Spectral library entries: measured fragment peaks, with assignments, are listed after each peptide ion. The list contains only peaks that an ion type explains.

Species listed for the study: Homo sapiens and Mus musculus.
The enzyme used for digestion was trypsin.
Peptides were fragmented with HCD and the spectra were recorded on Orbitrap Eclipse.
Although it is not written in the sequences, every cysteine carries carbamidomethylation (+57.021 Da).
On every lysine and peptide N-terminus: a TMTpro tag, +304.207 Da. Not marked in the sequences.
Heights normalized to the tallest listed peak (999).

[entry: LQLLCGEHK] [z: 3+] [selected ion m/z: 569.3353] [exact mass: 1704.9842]
# ProductMz  RA  annotation
242.150  69  int. QL
294.693  319  y2^2
305.214  343  cleaved tag
347.102  76  int. CGE
387.725  47  y4^2
390.304  144  a1
418.298  490  b1
451.320  930  y1
467.740  64  y5^2
484.161  44  int. CGEH
518.362  55  a2
524.282  59  y6^2
546.357  999  b2
588.379  397  y2
631.446  126  a3
659.441  760  b3
772.525  281  b4
774.441  250  y4
932.555  67  b5
934.473  200  y5
989.575  66  b6
1047.557  105  y6
1090.623  80  a7
1118.617  147  b7
Confidence in the match: firm, 99%

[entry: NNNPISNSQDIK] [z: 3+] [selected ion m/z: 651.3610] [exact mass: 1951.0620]
# ProductMz  RA  annotation
202.082  50  int. SN
280.166  35  int. PIS-H2O
289.114  33  int. SNS
298.176  42  int. PIS
305.215  227  cleaved tag
331.125  44  int. SQD
419.258  184  b1
451.320  823  y1
533.301  320  b2
564.404  234  y2
619.348  128  a3
630.317  102  b3-NH3
647.344  999  b3
679.431  187  y3
744.396  89  b4
790.463  45  y4-NH3
807.490  47  y4
829.485  74  a5
857.479  132  b5
894.521  52  y5
944.512  37  b6
1095.596  56  y7
Confidence in the match: firm, 99%

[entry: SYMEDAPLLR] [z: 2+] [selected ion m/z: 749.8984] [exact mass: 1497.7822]
# ProductMz  RA  annotation
136.075  58  imm Y
158.092  34  y1-NH3
169.097  21  int. AP
175.119  254  y1
183.149  50  int. PL-CO
211.144  45  int. PL
271.176  70  y2-NH3
282.181  47  int. APL
288.203  47  y2
305.213  27  cleaved tag
324.228  68  int. PLL
392.247  87  b1
481.313  78  y4-NH3
498.339  129  y4
527.316  36  a2
552.350  76  y5-NH3
555.310  41  b2
569.377  999  y5
684.404  104  y6
686.349  92  b3
930.419  236  b5
944.483  30  y8
1001.456  165  b6
1107.552  42  y9
Confidence in the match: firm, 99%

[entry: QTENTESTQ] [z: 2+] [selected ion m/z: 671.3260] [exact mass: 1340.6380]
# ProductMz  RA  annotation
147.076  999  y1
198.087  136  int. NT-H2O
216.097  82  int. NT
230.113  112  y2-H2O
231.097  188  y2-NH3
248.124  439  y2
305.214  92  cleaved tag
317.145  85  y3-H2O
405.278  134  a1
433.273  767  b1
506.325  69  a2
516.309  103  b2-H2O
534.321  472  b2
635.368  155  a3
645.352  70  b3-H2O
646.338  39  b3-NH3
663.363  822  b3
749.411  101  a4
777.406  794  b4
850.457  116  a5
860.442  213  b5-H2O
878.453  261  b5
979.501  114  a6
989.483  75  b6-H2O
1007.496  240  b6
1066.537  47  a7
1076.517  117  b7-H2O
1094.524  54  b7
Confidence in the match: firm, 99%

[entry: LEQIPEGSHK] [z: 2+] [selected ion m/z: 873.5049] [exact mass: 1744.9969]
# ProductMz  RA  annotation
187.071  41  int. EG
284.124  36  int. PEG
305.214  254  cleaved tag
390.304  164  a1
418.299  331  b1
451.320  366  y1
508.215  74  int. PEGSH
519.346  54  a2
547.341  351  b2
588.379  236  y2
647.405  229  a3
675.400  999  b3
732.432  177  y4
760.488  179  a4
788.483  311  b4
861.476  57  y5
940.518  66  y6-H2O
958.527  723  y6
1014.578  57  b6
1071.610  113  b7
1158.630  30  b8
1182.644  52  y8-NH3
1328.701  32  y9
Confidence in the match: firm, 99%

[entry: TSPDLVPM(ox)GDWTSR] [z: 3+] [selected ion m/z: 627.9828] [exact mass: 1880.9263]
# ProductMz  RA  annotation
158.092  35  y1-NH3
159.092  36  imm W
175.119  105  y1
213.087  67  int. PD
245.096  34  int. PM(ox)
245.125  28  y2-NH3
262.151  33  y2
305.215  77  cleaved tag
346.173  24  y3-NH3
363.199  29  y3
406.263  118  b1
417.144  24  int. PM(ox)GD
451.212  46  y8-CH4SO^2
475.284  52  b2-H2O
483.211  56  y8^2
493.295  196  b2
549.279  249  y4
590.348  113  b3
664.306  24  y5
705.374  999  b4
721.327  177  y6
790.463  66  a5
804.364  167  y7-CH4SO
818.458  300  b5
868.362  69  y7
901.416  527  y8-CH4SO
917.526  31  b6
965.415  88  y8
Confidence in the match: firm, 99%